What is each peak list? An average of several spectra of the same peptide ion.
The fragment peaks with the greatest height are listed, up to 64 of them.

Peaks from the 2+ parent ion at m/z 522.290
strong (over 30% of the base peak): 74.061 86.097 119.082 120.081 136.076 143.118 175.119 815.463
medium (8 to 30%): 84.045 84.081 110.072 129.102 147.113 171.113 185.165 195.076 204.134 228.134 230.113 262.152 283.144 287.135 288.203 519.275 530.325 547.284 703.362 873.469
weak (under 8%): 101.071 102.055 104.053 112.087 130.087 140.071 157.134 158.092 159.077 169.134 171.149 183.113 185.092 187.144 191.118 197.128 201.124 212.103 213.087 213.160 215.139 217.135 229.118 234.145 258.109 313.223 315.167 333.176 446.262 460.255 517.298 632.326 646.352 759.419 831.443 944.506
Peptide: VAGIADALEGK [confident, 99%]
Chemical formula: C45H78N12O16
Calculated mass: 1042.5659 Da
Intensity explained: 39%
Protein: FKBP-type 22 kDa peptidyl-prolyl cis-trans isomerase (fklB, P0A9L3)
Position in protein: 39-49
Organism: Escherichia coli
Matched peaks:
| m/z | ion |
|---|---|
| 86.10 | immonium L/I |
| 143.12 | a2 |
| 171.11 | b2 |
| 129.10 | y1-H2O |
| 228.13 | b3 |
| 84.08 | immonium K-NH3 |
| 84.05 | immonium E-H2O |
| 703.36 | y7 |
| 147.11 | y1 |
| 204.13 | y2 |
| 873.47 | y9 |
| 333.18 | y3 |
| 258.11 | internal ADA |
| 632.33 | y6 |
| 517.30 | y5 |
| 315.17 | y3-H2O |
| 130.09 | y1-NH3 |
| 102.06 | immonium E |
| 446.26 | y4 |
| 944.51 | y10 |

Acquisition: Sample species: Escherichia coli. Fragmentation by HCD.